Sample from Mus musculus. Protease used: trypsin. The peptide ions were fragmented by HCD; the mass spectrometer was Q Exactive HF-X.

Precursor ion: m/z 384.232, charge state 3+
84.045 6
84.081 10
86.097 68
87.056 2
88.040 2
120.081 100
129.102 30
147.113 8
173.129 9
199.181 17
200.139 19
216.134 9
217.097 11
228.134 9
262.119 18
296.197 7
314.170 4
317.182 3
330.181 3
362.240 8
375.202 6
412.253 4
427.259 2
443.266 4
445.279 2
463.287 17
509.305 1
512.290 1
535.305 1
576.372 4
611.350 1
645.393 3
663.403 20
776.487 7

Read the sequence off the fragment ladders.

The precursor at m/z 384.232, charge 3+, has a neutral mass of 1149.674 Da.

Take water plus a proton (19.018) as the start and read the y series from the C-terminus:
y1 147.113: +128.095 = K
y3 362.240: +215.127 = a gap that fits K + S (order open)
y4 463.287: +101.047 = T
y5 576.372: +113.085 = L/I
y6 663.403: +87.031 = S
y7 776.487: +113.084 = L/I
Going from the last y ion to the whole peptide (MH+): 374.19 = a stretch that the mass alone does not identify

From a start of one proton (1.007), the b ions read from the N-terminal end:
b2 262.119: +261.112 = a gap that fits F + N (order open)
b3 375.202: +113.083 = L/I

Reading, N- to C-terminus: <gap 261.112>LLSLT<gap 215.127>K (unresolved stretches are given as masses). L stands for leucine or isoleucine, which have the same mass.

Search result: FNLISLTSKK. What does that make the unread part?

FN weighs 261.111, for the gap of 261.112.
SK weighs 215.127, for the gap of 215.127.
Total: 1149.676 Da calculated, 1149.674 Da from the precursor.

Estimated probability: 99%
Peak assignments: imm(K-NH3) at 84.081 | imm(L/I) at 86.097 | imm(N) at 87.056 | imm(F) at 120.081 | y1-H2O at 129.102 | y1 at 147.113 | int. NL-CO at 200.139 | int. SK at 216.134 | int. NL at 228.134 | b2 at 262.119 | int. TSK at 317.182 | y3 at 362.240 | b3 at 375.202 | y4-H2O at 445.279 | y4 at 463.287 | y5 at 576.372 | y6-H2O at 645.393 | y6 at 663.403 | y7 at 776.487